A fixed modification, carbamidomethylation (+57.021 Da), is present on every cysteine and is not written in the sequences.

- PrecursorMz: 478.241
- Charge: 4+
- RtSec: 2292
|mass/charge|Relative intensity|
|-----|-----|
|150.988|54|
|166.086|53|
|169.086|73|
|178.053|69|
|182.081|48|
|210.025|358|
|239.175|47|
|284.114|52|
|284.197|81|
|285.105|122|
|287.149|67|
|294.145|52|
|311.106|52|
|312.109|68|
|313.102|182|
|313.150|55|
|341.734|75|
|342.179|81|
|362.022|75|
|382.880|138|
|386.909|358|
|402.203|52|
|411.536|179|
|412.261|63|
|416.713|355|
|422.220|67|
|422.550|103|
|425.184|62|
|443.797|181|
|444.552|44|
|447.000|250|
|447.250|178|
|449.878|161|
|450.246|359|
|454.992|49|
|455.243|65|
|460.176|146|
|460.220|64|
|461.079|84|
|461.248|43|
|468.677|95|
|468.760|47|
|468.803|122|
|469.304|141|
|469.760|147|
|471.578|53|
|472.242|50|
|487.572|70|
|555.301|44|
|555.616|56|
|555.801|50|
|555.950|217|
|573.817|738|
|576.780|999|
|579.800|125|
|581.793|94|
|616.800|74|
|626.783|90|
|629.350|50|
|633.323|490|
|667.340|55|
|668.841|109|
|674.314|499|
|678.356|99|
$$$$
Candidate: VTKDDERM[+15.9949]LQDIQRF (medium)
Fragment ions: 166.086 = y1 | 411.536 = b10^3+ | 449.878 = b11^3+ | 450.246 = y3 | 487.572 = b12^3+ | 616.800 = b10^2+ | 667.340 = y10-H2O^2+ | 674.314 = b11^2+ | 678.356 = y5

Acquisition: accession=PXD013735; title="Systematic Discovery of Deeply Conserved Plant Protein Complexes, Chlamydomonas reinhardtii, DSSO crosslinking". The sample was prepared from Chlamydomonas reinhardtii. Experimental condition: run type: fraction series; strain: UTEX 90; material: whole-cell native extract; treatment: DSSO crosslinking (0.5 mM, 1 hour); extract: size exclusion chromatography fraction of native extract; fraction: SEC fraction 13. Digestion enzyme: chymotrypsin. Recorded with CID fragmentation (instrument: Orbitrap Fusion Lumos).